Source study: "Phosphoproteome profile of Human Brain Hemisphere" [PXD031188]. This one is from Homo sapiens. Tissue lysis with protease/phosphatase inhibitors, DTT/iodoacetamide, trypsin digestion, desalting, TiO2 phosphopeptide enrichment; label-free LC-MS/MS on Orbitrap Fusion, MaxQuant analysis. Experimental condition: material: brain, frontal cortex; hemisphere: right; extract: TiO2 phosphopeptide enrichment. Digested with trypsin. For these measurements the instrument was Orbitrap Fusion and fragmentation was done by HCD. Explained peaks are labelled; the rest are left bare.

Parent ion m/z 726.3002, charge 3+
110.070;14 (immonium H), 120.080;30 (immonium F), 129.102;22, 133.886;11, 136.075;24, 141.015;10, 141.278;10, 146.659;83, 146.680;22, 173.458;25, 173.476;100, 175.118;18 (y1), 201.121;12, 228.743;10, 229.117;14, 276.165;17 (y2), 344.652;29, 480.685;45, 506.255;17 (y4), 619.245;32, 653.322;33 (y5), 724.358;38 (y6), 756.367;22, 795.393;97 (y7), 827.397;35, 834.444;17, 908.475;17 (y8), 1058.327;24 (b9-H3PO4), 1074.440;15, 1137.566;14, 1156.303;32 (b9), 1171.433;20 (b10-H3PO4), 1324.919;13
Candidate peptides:
* HIDDS[Phospho]S[Phospho]PEDLIAAFTETR - 0.90
Modifications: phosphorylation on S5 and phosphorylation on S6
Theoretical neutral mass: 2175.8763 Da
Mass error: +1.1 ppm
Bond coverage: 8 of 17
Measured neutral mass: 2175.879 Da